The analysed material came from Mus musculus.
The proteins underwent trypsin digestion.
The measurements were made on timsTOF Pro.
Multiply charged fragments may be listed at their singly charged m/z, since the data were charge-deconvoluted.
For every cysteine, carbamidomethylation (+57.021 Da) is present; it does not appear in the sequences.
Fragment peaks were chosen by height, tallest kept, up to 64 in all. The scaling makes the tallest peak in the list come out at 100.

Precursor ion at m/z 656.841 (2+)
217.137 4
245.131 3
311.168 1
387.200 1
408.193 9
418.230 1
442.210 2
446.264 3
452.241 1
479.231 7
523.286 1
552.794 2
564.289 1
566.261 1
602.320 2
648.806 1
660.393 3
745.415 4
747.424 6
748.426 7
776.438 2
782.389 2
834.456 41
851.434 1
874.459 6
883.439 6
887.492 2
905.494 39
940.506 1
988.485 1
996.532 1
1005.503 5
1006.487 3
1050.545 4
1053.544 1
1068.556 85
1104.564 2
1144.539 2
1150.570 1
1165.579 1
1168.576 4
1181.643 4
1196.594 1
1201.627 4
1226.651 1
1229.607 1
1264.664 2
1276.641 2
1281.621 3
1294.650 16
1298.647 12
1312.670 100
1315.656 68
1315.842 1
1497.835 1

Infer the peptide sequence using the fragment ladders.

The neutral mass is 1311.667 Da for the 2+ precursor at m/z 656.841.

Stepping through the y ions from the C-terminus, beginning from water plus a proton (19.018):
y(n) 446.264: +427.246 = an unread stretch
y(n) 660.393: +214.129 = a gap that could be L/I + T
y(n) 747.424: +87.031 = S
y(n) 834.456: +87.032 = S
y(n) 905.494: +71.038 = A
y(n) 1068.556: +163.062 = Y
y(n) 1181.643: +113.087 = L/I
From the final y ion to the whole peptide (MH+): 131.03 = M

With a proton (1.007) as the starting point, the b ladder from the N-terminus reads:
b2 245.131: +244.124 = a gap that could be F + P, or L/I + M
b3 408.193: +163.062 = Y
b4 479.231: +71.038 = A
b5 566.261: +87.030 = S

The steps fix MLYASS<214.129><427.246>, where a mass stands for residues that they leave open. I and L are not distinguished.

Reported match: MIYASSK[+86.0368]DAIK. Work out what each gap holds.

- K[+86.0368]: calculated 214.132, observed 214.129
- DAIK: calculated 427.243, observed 427.246
Total: 1311.674 Da calculated, 1311.667 Da from the precursor.

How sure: fairly high
Fragment assignments: a2 = 217.137, b2 = 245.131, b3 = 408.193, y4 = 446.264, b4 = 479.231, b5 = 566.261, y5 = 660.393, y6 = 747.424, y7 = 834.456, y8-H2O = 887.492, y8 = 905.494, y9-H2O = 1050.545, y9 = 1068.556, y10 = 1181.643